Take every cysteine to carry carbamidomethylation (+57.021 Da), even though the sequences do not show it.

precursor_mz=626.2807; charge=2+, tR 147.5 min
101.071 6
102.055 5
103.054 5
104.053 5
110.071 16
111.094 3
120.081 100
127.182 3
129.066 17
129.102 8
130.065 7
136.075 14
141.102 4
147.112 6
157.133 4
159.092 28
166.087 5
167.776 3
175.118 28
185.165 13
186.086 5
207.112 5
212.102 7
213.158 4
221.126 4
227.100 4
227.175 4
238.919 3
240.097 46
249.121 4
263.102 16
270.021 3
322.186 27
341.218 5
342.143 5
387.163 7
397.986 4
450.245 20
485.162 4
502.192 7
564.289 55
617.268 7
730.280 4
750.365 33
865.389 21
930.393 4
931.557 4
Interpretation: [Gln->pyro-Glu]-QQFDWNQFR
Confidence: secure
Modifications: cyclisation to pyroglutamate on the N-terminus | Chemical formula: C58H74N16O16 | Monoisotopic mass: 1250.5469 Da | Bond coverage: 7 of 8 | Protein match: Chromodomain-helicase-DNA-binding protein 7 (CHD7, Q9P2D1) | Position in protein: 1990-1998 | Taxon: Homo sapiens | Measured neutral mass: 1250.547 Da | Stretches of unproven order: Q1-Q2
Explained peaks: 175.118: y1; 322.186: y2; 450.245: y3; 564.289: y4; 750.365: y5; 865.389: y6; 240.097: b2; 387.163: b3; 502.192: b4; 485.162: b4-NH3; 212.102: a2; 617.268: parent-H2O(2+); 263.102: internal FD; 101.071: immonium Q; 120.081: immonium F; 159.092: immonium W

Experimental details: The sample analysed here came from Homo sapiens. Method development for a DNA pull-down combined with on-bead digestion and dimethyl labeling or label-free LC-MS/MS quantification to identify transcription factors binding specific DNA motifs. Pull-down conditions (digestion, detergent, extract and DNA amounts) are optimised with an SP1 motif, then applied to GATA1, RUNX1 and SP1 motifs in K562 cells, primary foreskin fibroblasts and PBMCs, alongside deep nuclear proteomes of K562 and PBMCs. Digestion protease: trypsin. Spectra were acquired by HCD fragmentation.